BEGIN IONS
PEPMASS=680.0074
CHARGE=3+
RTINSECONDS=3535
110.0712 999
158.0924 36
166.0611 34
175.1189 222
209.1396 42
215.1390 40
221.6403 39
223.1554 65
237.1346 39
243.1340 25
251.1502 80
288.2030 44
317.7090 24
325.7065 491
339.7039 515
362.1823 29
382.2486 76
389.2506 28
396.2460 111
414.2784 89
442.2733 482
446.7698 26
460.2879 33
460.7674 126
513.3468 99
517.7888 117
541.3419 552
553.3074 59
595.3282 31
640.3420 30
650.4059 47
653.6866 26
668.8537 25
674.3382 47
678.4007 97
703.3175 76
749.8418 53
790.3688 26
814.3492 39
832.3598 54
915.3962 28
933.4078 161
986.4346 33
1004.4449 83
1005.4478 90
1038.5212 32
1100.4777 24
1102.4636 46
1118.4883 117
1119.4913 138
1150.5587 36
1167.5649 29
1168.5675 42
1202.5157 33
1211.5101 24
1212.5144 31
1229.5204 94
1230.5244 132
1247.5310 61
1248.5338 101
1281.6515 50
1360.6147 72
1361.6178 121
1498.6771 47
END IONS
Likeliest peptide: (+304.21)-HVHLENATEY(+79.97)ATLR
Posterior probability: 99%
Mods: a TMTpro tag on the N-terminus and phosphorylation on Y10
Formula: C80[13C]7H138N23[15N]2O29P
Precursor mass error: -0.1 ppm
Backbone bonds with an ion: 13 of 13
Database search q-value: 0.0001
From protein: Uncharacterized protein C11orf52 (C11orf52, Q96A22)
Position in protein: 94-107
Protein's organism: Homo sapiens
Precursor neutral mass: 2037.000 Da
Peak identities:
110.0712: immonium H
158.0924: y1-NH3
175.1189: y1
209.1396: int(VH-CO)
215.1390: int(TL)
221.6403: b1 2+
223.1554: int(HL-CO)
237.1346: int(VH)
243.1340: int(LE)
251.1502: int(HL)
288.2030: y2
339.7039: b3 2+
389.2506: y3
396.2460: b4 2+
414.2784: a1
442.2733: b1
460.2879: y4
460.7674: b5 2+
513.3468: a2
517.7888: b6 2+
541.3419: b2
553.3074: b7 2+
650.4059: a3
674.3382: prec-NH3 3+
678.4007: b3
703.3175: y5
790.3688: y13-NH3 2+
814.3492: y6-H2O
832.3598: y6
915.3962: y7-H2O
933.4078: y7
986.4346: y8-H2O
1004.4449: y8
1005.4478: y8 M+1
1100.4777: y9-H2O
1118.4883: y9
1119.4913: y9 M+1
1229.5204: y10-H2O
1230.5244: y10-H2O M+1
1247.5310: y10
1360.6147: y11

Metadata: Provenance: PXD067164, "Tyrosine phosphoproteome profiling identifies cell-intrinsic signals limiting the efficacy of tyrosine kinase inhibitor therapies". Derived from Homo sapiens. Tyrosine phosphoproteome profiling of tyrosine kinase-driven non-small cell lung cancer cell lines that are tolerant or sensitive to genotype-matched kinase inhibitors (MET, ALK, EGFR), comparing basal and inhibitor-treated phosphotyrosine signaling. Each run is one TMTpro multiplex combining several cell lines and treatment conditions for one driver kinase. Recorded for this sample: material: cultured cancer cells; medium: RPMI-1640 with 10% FBS; extract: phosphotyrosine peptide immunoprecipitation then Fe-NTA enrichment. Protease: trypsin. Run on Orbitrap Exploris 480, fragmented with HCD.